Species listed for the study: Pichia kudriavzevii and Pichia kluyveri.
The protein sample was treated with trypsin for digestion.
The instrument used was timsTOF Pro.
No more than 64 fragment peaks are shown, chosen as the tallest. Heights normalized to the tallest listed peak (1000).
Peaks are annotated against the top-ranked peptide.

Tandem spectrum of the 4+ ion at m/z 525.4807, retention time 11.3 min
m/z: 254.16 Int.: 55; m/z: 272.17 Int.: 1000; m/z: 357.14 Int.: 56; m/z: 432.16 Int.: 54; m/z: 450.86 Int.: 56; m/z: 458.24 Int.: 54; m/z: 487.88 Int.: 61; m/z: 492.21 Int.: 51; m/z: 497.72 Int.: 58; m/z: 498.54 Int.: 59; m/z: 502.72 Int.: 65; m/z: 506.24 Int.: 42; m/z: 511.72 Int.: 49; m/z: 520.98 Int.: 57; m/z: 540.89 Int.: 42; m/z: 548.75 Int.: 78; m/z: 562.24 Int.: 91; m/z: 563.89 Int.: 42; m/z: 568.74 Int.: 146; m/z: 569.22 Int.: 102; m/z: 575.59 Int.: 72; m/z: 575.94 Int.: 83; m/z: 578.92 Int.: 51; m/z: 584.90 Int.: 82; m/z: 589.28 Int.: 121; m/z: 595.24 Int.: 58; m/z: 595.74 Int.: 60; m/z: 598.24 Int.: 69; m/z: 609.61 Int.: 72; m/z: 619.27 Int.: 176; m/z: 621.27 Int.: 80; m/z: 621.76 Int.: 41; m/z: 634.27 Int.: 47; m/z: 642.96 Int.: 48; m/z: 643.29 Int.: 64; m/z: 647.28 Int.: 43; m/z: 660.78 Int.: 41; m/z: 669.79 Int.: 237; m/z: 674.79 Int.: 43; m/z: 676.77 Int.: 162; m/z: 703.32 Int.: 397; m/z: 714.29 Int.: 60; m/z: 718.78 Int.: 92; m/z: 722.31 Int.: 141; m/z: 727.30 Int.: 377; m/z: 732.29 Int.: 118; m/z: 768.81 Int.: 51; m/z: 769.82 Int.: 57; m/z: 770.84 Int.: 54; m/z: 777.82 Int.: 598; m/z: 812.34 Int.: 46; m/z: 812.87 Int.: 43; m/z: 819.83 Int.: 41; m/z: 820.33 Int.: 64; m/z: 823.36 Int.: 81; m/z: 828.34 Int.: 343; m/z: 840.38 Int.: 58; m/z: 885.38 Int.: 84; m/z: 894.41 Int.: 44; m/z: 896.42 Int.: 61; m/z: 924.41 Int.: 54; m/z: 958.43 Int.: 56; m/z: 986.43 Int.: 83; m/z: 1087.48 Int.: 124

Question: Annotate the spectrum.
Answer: 272.17 = y2 | 703.32 = y6 | 722.31 = y12-NH3++ | 589.28 = y5 | 986.43 = y8-NH3 | 823.36 = y7-NH3 | 621.27 = b11-H2O++ | 575.59 = y14+++ | 643.29 = y16+++ 13C | 595.24 = y10++ | 840.38 = y7 | 520.98 = precursor-H2O++++ | 357.14 = b4-H2O | 254.16 = y2-H2O | 432.16 = NMAD internal | 458.24 = y4 | 642.96 = y16+++ | 812.34 = y13++ | 506.24 = RGEY internal | 621.76 = b11-NH3++

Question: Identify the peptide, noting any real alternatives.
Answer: GDTTTYDRGEYHNMADPR - very strong

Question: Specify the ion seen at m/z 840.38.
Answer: At m/z 840.38 the ion is y7, which denotes the last 7 residues (HNMADPR), charge 1+.

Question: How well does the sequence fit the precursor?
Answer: Theoretical m/z 525.4775; mass error +6.0 ppm.

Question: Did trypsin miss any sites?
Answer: 1, after R8.

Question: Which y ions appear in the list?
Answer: y2, y4, y5, y6, y7, y10, y13, y14 and y16.